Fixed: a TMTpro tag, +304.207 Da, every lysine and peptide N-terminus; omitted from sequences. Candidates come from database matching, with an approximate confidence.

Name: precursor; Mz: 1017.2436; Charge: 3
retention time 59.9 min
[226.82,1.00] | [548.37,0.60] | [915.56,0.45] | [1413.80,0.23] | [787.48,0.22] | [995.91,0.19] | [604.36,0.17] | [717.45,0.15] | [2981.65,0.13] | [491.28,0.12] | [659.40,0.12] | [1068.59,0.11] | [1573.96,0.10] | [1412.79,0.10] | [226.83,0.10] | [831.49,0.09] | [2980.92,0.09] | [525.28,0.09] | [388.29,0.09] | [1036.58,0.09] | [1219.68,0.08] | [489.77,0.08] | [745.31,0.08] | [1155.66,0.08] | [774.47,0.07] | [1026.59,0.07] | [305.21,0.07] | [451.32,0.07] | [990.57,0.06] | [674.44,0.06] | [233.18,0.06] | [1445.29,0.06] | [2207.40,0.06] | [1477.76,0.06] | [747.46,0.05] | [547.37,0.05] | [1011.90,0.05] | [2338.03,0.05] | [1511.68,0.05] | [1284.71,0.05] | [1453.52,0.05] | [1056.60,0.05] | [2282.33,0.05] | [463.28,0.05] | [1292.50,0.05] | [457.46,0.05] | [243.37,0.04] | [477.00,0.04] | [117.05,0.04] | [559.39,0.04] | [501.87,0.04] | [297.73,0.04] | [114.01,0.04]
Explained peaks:
y1 +K: 451.32
y2 +P: 548.37
y4 +AQ: 747.46
y6 +PA: 915.56
y7++ +K: 674.44
y9 +PE: 1573.96
y9++: 787.48
b2 +GE: 491.28
b3 +I: 604.36
b4 +L: 717.45
b5 +G: 774.47
b6 +G: 831.49
b10: 1219.68
y3-NH3: 659.40
b9-CH4SO: 1056.60
b11-CH4SO: 1284.71
a2: 463.28
parent-CH4SO+++: 995.91
tag ion: 305.21
Possible sequences:
1. GEILGGM(ox)AAVEQPEKPAAQPK: 99%
PTMs: oxidation on M7 | Molecular formula: C116[13C]21H228N28[15N]6O40S | Bond coverage: 12 of 20 | Observed mass: 3048.709 Da | Order taken from the database: G1-E2, M7-V10, E11-Q12, P13-E14, P16-A17, A18-Q19

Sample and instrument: Digestion: trypsin. Run on Orbitrap Fusion Lumos.